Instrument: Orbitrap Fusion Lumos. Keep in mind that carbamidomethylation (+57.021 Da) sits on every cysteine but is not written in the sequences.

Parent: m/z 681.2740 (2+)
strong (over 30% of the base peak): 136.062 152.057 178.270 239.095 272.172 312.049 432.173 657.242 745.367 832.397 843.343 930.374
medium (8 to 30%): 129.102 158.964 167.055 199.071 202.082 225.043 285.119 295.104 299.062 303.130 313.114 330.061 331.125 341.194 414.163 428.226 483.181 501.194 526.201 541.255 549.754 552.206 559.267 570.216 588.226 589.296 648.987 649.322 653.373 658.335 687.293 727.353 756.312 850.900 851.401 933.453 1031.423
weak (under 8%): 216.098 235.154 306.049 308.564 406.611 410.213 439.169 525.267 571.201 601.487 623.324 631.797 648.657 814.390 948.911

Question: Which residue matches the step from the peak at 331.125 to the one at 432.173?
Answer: The interval measures 101.048 and matches threonine (T), residue mass 101.048.

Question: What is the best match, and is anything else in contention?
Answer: [+42.0106]-SSNTSSVMSS[+79.9663]PR
Assignment confidence: 99%
Could also be: none

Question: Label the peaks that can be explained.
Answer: 272.172 y2 +PR, 439.169 y3 +S[+79.9663], 526.201 y4 +S, 657.242 y5 +M, 756.312 y6 +V, 843.343 y7 +S, 930.374 y8 +S, 1031.423 y9 +T, 331.125 b3 +[+42.0106]-SSN, 432.173 b4 +T, 341.194 y3-H3PO4, 428.226 y4-H3PO4, 559.267 y5-H3PO4, 658.335 y6-H3PO4, 745.367 y7-H3PO4, 832.397 y8-H3PO4, 933.453 y9-H3PO4, 199.071 b2-H2O, 313.114 b3-H2O, 414.163 b4-H2O, 501.194 b5-H2O, 588.226 b6-H2O, 687.293 b7-H2O, 303.130 a3, 202.082 int. SN, 216.098 int. NT